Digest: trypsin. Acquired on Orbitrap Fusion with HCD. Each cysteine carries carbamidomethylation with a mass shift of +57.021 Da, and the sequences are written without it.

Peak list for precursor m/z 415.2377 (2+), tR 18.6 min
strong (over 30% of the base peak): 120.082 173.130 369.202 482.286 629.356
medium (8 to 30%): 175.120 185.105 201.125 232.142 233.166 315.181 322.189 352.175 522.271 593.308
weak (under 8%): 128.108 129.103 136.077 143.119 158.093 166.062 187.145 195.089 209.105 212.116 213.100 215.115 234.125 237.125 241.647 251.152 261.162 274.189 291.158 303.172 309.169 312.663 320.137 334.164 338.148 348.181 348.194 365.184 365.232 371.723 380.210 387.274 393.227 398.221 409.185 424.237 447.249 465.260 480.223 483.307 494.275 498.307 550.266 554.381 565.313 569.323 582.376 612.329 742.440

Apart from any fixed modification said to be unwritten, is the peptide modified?
No, none to report.

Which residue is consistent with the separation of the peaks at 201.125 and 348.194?
The distance between the peaks is 147.069, which fits the residue mass of phenylalanine (F), 147.068.

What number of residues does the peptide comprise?
Its length is 7 residues.

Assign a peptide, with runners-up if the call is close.
SLFIHGR
Assignment confidence: secure, 99%

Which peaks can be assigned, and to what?
y1 175.120
y2 232.142
y3 369.202
y4 482.286
y4++ 241.647
y5 629.356
y5++ 315.181
y6 742.440
y6++ 371.723
b2 201.125
b3 348.194
y1-NH3 158.093
y2-NH3 215.115
y3-NH3 352.175
y4-NH3 465.260
y5-NH3 612.329
a2 173.130
internal HG 195.089
internal LF-CO 233.166
internal IH 251.152
internal LF 261.162
internal FIH 398.221
Imm-F 120.082